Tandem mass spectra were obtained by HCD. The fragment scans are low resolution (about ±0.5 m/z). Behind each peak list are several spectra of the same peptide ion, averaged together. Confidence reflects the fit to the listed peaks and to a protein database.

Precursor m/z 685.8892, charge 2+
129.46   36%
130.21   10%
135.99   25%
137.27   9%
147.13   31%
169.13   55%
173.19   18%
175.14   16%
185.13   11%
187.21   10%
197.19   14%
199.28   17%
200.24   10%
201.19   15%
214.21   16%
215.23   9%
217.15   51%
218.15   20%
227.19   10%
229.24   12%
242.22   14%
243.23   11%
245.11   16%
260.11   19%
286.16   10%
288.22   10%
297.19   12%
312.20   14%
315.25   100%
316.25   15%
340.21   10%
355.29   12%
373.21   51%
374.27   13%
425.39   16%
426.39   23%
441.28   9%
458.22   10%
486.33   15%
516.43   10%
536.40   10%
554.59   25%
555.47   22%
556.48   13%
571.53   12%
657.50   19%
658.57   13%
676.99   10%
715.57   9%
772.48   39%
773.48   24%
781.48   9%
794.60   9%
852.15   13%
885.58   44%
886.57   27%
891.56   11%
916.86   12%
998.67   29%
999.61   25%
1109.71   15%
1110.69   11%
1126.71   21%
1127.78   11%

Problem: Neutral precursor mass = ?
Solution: The m/z less the proton mass (1.00728), all multiplied by 2, is 1369.764 Da.

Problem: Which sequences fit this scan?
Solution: LMQLLDTLQPAK (99%)

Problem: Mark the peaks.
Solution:
m/z 147.13: y1
m/z 201.19: y2-NH3
m/z 217.15: a2
m/z 227.19: b2-H2O
m/z 245.11: b2
m/z 297.19: y3-H2O
m/z 315.25: y3
m/z 355.29: b3-H2O
m/z 373.21: b3
m/z 374.27: b3 M+1
m/z 425.39: y4-H2O
m/z 486.33: b4
m/z 657.50: y6
m/z 676.99: precursor-H2O++
m/z 772.48: y7
m/z 773.48: y7 M+1
m/z 885.58: y8
m/z 886.57: y8 M+1
m/z 998.67: y9
m/z 1109.71: y10-NH3
m/z 1110.69: y10-NH3 M+1
m/z 1126.71: y10
m/z 1127.78: y10 M+1

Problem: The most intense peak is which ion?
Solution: m/z 315.25 is identified as y3, representing the last 3 residues (PAK), charge 1+.